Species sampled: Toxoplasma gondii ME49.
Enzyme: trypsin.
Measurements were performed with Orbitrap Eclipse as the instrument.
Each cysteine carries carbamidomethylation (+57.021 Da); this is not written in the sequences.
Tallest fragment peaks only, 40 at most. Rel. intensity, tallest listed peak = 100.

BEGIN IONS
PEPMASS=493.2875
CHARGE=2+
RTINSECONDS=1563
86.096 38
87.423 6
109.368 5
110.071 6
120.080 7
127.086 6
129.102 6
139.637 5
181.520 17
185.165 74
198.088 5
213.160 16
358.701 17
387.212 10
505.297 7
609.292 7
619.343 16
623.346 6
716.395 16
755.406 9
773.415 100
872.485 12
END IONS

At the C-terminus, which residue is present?
Lysine, i.e. K.

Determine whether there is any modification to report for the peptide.
None.

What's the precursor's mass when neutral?
Multiplying (m/z − 1.00728) by 2 gives a neutral mass of 984.560 Da.

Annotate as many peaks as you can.
immonium L/I	86.096
y1-H2O	129.102
a2	185.165
b2	213.160
y7 2+	358.701
y8 2+	387.212
y5	505.297
y6	619.343
y7	716.395
y8-H2O	755.406
y8	773.415
y9	872.485

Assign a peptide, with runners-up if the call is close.
LVGPNGSTLK
Est. probability: 99%

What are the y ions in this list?
y5, y6, y7, y8 and y9.

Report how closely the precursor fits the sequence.
The calculated m/z comes out at 493.2875, for an error of +0.1 ppm.